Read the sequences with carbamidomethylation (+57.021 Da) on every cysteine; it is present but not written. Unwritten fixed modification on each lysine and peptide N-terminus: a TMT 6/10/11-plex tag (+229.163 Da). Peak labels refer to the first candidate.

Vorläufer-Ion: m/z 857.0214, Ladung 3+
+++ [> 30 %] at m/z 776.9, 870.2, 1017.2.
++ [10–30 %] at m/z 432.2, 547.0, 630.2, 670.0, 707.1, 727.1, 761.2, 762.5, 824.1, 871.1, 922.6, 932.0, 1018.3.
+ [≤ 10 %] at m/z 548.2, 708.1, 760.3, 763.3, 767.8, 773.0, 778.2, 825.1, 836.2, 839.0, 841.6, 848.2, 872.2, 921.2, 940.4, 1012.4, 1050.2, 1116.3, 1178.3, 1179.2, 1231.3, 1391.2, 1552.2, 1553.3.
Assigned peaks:
- y3, 432.2
- y4, 547.0
- y5, 707.1
- y6, 870.2
- y7, 1017.2
- y8, 1116.3
- y9, 1231.3
- y10, 1391.2
- y11++, 760.3
- b4, 630.2
- b5, 761.2
- b6, 921.2
- b8, 1178.3
- b9++, 670.0
- b10++, 727.1
- b11++, 776.9
- b13++, 932.0
- b11-H2O++, 767.8
- b13-H2O++, 922.6
- y4 M+1, 548.2
- y5 M+1, 708.1
- y6 M+1, 871.1
- y7 M+1, 1018.3
- b8 M+1, 1179.2
Call: EATVMCEQCDVFYCDPCR
Match confidence: near certain
Mods: only the fixed ones
Chemical formula: C102[13C]4H162N27[15N]O36S5
Theoretical neutral mass: 2568.0415 Da
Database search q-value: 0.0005
Residues whose order the peaks leave open: E1-V4, P16-R18

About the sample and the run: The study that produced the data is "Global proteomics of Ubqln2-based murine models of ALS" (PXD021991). Species in the dataset: Homo sapiens and Mus musculus. Conditions of this sample: material: hippocampus; tmt channels: Ubqln2 knockout and wild type littermates mixed; method: TMT10-plex SPS-MS3, Orbitrap Fusion; fraction: 7. Protease: trypsin. For these spectra the fragmentation method was CID. The fragment scans are low resolution (about ±0.5 m/z).